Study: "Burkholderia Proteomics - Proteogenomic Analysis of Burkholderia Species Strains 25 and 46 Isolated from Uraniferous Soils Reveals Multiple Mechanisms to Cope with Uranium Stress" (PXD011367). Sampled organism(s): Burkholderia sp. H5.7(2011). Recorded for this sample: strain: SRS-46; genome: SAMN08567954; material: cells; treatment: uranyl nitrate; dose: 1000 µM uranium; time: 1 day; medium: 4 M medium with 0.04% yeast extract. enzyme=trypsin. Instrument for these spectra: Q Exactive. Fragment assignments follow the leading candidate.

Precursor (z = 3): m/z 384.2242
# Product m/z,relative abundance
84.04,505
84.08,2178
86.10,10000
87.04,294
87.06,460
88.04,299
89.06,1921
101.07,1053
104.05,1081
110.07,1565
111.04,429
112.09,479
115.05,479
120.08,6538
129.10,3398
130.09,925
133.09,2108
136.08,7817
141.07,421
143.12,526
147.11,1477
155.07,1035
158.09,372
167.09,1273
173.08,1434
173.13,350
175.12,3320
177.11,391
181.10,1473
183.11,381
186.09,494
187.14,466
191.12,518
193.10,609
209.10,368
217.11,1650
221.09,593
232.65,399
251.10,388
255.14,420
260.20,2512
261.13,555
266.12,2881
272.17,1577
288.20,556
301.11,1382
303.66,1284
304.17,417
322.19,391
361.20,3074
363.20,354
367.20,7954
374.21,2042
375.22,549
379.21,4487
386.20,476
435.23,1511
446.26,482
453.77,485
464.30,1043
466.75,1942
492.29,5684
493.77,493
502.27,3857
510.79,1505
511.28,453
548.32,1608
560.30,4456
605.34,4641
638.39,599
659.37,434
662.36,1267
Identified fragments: 147.11: y1, 260.20: y2, 375.22: y3, 446.26: y4, 560.30: y6, 659.37: y7, 266.12: b2, 379.21: b3, 492.29: b4, 129.10: y1-H2O, 130.09: y1-NH3, 361.20: b3-H2O, 167.09: a1, 464.30: a4, 186.09: internal-GGA, 301.11: internal-GGAD, 84.08: imm. K-NH3, 86.10: imm. L/I, 88.04: imm. D, 110.07: imm. H
Shortlist:
  H[Carbamidomethyl]ALIVGGADLK [45%]
  [Carbamidomethyl]-HALIVGGADLK [25%]
The site of the modification is ambiguous.
Precursor neutral mass: 1149.651 Da